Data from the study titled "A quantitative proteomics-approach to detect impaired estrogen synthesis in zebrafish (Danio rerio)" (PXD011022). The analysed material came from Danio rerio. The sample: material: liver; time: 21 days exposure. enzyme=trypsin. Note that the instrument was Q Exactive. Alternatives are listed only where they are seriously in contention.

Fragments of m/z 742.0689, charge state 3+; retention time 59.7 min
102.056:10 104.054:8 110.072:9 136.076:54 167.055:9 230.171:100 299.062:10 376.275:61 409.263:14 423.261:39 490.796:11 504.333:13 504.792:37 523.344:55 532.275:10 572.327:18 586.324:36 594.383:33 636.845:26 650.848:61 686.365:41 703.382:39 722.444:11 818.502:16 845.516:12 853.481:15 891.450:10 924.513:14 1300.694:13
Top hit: (+229.16)-K(+229.16)EEYYEAMQAFK(+229.16)
Est. probability: 99%
Modified residues: a TMT 6/10/11-plex tag on the N-terminus, a TMT 6/10/11-plex tag on K1 and a TMT 6/10/11-plex tag on K12; Bond coverage: 9 of 11; Protein match: Serotransferrin (tfa, B8JL43); Protein positions: 314-325; Observed mass: 2223.185 Da; Peptide ends: one end was not made by the enzyme; Residues whose order the peaks leave open: K1-E3
Assigned peaks: [(376.275, "y_1"), (523.344, "y_2"), (594.383, "y_3"), (722.444, "y_4"), (853.481, "y_5"), (924.513, "y_6"), (845.516, "b_3"), (423.261, "b_3^2"), (504.792, "b_4^2"), (586.324, "b_5^2"), (1300.694, "b_6"), (650.848, "b_6^2"), (686.365, "b_7^2"), (102.056, "imm(E)"), (104.054, "imm(M)"), (136.076, "imm(Y)"), (230.171, "whole tag")]